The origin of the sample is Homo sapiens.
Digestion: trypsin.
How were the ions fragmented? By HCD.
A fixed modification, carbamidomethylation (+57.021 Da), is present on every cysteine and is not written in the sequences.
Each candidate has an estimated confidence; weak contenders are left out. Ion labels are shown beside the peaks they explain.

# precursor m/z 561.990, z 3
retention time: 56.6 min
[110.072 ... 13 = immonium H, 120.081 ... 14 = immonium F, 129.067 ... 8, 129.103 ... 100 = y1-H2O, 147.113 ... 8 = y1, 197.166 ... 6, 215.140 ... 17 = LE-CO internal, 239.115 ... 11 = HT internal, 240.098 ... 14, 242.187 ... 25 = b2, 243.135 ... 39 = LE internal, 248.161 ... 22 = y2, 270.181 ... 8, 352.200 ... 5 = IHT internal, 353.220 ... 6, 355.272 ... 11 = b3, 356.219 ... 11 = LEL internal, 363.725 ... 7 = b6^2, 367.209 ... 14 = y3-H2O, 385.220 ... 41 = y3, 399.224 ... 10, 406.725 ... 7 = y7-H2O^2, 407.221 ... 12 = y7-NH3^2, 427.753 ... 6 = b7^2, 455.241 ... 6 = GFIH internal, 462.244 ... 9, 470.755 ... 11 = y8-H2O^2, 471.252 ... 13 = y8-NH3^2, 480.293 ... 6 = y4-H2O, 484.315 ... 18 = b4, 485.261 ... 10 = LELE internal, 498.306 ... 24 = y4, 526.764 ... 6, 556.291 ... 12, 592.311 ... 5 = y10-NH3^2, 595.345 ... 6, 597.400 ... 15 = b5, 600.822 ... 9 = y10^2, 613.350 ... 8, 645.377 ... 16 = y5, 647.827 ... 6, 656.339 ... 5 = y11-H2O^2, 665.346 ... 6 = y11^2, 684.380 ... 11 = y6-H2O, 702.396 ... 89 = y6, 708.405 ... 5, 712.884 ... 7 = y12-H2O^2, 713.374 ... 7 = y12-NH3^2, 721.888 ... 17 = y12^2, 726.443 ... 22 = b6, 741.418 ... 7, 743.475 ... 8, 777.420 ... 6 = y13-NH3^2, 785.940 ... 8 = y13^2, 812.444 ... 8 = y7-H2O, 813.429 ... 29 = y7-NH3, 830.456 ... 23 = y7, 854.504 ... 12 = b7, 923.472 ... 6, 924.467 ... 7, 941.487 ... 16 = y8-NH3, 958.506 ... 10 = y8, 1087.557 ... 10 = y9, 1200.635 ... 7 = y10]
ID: LKLELEQQGFIHTK [confident]
Mods: none
Protein: Tetraspanin-17 (TSPAN17, Q96FV3)
Protein's organism: Homo sapiens
Observed mass: 1682.948 Da
Order not shown by the fragments: none